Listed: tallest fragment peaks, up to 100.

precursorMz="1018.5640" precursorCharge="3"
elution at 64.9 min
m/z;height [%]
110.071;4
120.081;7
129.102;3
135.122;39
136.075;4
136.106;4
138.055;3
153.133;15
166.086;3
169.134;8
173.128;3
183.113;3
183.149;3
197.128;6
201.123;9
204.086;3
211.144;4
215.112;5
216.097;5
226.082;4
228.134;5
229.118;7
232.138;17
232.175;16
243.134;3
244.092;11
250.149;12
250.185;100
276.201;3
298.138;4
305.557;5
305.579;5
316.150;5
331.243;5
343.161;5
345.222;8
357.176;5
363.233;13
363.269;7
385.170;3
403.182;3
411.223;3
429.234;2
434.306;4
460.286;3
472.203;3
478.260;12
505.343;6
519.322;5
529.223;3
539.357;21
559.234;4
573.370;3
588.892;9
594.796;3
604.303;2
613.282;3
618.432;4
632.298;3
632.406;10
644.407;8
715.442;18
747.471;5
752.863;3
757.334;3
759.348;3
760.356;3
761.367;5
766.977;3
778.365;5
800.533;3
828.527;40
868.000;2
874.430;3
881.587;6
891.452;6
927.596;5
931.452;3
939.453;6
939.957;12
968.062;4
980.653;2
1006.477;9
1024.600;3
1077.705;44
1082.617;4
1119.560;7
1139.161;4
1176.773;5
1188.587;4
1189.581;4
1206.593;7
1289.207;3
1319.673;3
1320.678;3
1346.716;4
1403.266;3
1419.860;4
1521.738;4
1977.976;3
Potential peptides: {"DK[Label:13C(6)]LDGNELDLSLSDLNEVPVK[Label:13C(6)]ELAALPK[Label:13C(6)]": 0.99}
Mods: a heavy SILAC label on K2, a heavy SILAC label on K21 and a heavy SILAC label on K28
Elemental formula: C115[13C]18H223N33O47
Calculated monoisotopic mass: 3052.6678 Da
Precursor mass error: +0.8 ppm
Explained intensity: 77%
Bonds covered: 22 of 27
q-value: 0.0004
Protein match: Leucine-rich repeat-containing protein 59 (Lrrc59, Q922Q8)
Residues: 13-40
Taxon: Mus musculus
Neutral mass: 3052.670 Da
Order not shown by the fragments: D1-K2, G5-E7, S13-D14, N16-E17
Marked peaks: 153.133: y1, 250.185: y2, 363.269: y3, 434.306: y4, 505.343: y5, 618.432: y6, 747.471: y7, 881.587: y8, 980.653: y9, 1077.705: y10, 539.357: y10++, 1176.773: y11, 588.892: y11++, 1419.860: y13, 766.977: y14++, 868.000: y16++, 968.062: y18++, 1024.600: y19++, 250.149: b2, 363.233: b3, 478.260: b4, 778.365: b7, 891.452: b8, 1006.477: b9, 1119.560: b10, 1206.593: b11, 1319.673: b12, 1521.738: b14, 761.367: b14++, 939.453: b17++, 135.122: y1-H2O, 136.106: y1-NH3, 232.175: y2-H2O, 644.407: y12-H2O++, 232.138: b2-H2O, 345.222: b3-H2O, 632.298: b6-NH3, 760.356: b7-H2O, 874.430: b8-NH3, 1188.587: b11-H2O, 594.796: b11-H2O++, 752.863: b14-NH3++, 169.134: internal VP-CO, 173.128: internal LS-CO, 183.113: internal LS-H2O, 183.149: internal LP-CO, 197.128: internal VP, 201.123: internal LS, 211.144: internal LP, 216.097: internal NE-CO, 226.082: internal NE-H2O, 228.134: internal LN, 229.118: internal LD, 243.134: internal EL, 244.092: internal NE, 298.138: internal DLS-H2O, 316.150: internal DLS, 331.243: internal PVK[Label:13C(6)], 343.161: internal DLN, 357.176: internal NEL, 403.182: internal SLSD, 429.234: internal LDLS, 460.286: internal PVK[Label:13C(6)]E, 472.203: internal NELD, 573.370: internal PVK[Label:13C(6)]EL, 939.957: b17++ iso1, 1189.581: b11-H2O iso1, 1320.678: b12 iso1

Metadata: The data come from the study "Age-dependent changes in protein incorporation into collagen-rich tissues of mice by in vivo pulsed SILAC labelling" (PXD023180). Sample from Mus musculus. Bone/cartilage: DTT/IAA, 4 M GuHCl, trypsin; plasma and cryomilled skin: urea/SDS extraction, methanol/chloroform precipitation, trypsin; C18 SPE. Nano-LC (50 cm EASY-Spray, 60 min gradient) on Orbitrap Fusion Lumos or Q Exactive HF. Conditions of this sample: treatment: pulsed SILAC heavy lysine diet. The proteins had been digested by trypsin. Note that fragmentation was by HCD.